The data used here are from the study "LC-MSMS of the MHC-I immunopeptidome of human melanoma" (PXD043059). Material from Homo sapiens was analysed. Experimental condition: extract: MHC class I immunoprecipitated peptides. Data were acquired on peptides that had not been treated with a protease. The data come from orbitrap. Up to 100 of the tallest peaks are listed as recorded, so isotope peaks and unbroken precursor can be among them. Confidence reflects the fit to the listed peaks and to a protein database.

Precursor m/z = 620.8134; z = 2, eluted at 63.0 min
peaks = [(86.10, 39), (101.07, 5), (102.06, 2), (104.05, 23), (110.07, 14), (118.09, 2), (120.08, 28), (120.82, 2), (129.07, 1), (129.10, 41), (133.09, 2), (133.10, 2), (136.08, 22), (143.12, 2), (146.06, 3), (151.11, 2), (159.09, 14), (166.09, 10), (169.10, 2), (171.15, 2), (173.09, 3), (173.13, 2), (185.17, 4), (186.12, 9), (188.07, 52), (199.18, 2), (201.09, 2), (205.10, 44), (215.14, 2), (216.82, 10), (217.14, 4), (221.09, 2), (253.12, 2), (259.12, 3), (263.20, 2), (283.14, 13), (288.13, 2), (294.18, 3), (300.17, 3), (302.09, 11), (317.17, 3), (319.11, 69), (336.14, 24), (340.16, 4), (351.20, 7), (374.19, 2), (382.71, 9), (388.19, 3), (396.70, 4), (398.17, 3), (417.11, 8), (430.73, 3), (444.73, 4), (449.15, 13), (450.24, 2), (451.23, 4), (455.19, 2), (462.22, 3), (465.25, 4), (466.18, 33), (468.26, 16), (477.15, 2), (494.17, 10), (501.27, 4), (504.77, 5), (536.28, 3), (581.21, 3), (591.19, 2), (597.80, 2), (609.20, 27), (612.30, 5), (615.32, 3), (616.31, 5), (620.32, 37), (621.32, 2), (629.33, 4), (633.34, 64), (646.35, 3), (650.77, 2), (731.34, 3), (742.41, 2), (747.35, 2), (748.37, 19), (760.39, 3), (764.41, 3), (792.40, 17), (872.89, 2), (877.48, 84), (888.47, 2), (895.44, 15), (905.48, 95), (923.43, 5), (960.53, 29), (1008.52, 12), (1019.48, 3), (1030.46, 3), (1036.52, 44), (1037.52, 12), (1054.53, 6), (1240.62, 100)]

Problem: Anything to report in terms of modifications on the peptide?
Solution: No reportable modification.

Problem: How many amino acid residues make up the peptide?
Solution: The peptide has 9 residues.

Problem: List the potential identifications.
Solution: KTRDQYLMW
Probability: 0.99

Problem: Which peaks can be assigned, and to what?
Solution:
- 205.10: y1 +W
- 336.14: y2 +M
- 501.27: b4
- 629.33: b5 +Q
- 792.40: b6 +Y
- 396.70: b6^2+
- 905.48: b7 +L
- 1036.52: b8 +M
- 388.19: b6-NH3^2+
- 444.73: b7-NH3^2+
- 1019.48: b8-NH3
- 764.41: a6
- 877.48: a7
- 1008.52: a8
- 612.30: parent-NH3^2+
- 1240.62: parent
- 86.10: imm(L/I)
- 101.07: imm(Q)
- 104.05: imm(M)
- 136.08: imm(Y)
- 159.09: imm(W)

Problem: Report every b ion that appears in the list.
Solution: b4, b5, b6, b7 and b8.

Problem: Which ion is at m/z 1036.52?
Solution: m/z 1036.52 = b8; the first 8 residues (KTRDQYLM), charge 1+.